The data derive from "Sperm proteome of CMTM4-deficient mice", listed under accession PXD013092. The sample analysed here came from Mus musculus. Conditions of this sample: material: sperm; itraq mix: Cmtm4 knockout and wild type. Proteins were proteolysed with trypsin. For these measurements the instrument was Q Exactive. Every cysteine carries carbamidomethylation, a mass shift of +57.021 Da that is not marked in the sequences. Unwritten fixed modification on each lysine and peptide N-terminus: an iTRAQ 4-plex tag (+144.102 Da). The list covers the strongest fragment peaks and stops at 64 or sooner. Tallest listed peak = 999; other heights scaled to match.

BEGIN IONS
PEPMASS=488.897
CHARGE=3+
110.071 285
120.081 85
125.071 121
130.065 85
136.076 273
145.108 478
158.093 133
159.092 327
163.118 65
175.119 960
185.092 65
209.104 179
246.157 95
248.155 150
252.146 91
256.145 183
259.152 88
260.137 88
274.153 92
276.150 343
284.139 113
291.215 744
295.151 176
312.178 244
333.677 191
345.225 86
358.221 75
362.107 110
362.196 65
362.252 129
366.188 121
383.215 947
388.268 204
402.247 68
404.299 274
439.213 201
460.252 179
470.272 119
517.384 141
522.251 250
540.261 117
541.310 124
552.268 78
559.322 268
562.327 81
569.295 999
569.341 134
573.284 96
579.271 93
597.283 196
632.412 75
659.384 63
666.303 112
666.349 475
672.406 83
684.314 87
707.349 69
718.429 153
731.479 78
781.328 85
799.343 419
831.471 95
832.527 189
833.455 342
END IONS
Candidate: MYTGSDPWAHR [99%]
Explained intensity: 63%; Bonds covered: 10 of 10; Protein: Cytosolic 5'-nucleotidase 1B (Nt5c1b, Q91YE9); Location: 154-164; Protein's organism: Mus musculus; Measured neutral mass: 1463.669 Da
Explained peaks:
mz,ion
110.07,imm(H)
136.08,imm(Y)
145.11,cleaved tag
158.09,y1-17
159.09,imm(W)
175.12,y1
209.10,internal AH
248.16,a1
256.15,internal PW-28
276.15,b1
284.14,internal PW
295.15,y2-17
312.18,y2
333.68,y5(2+)
366.19,y3-17
383.22,y3
439.21,b2
522.25,b3-18
540.26,b3
552.27,y4-17
569.30,y4
579.27,b4-18
597.28,b4
666.30,b5-18
666.35,y5
684.31,b5
781.33,b6-18
799.34,b6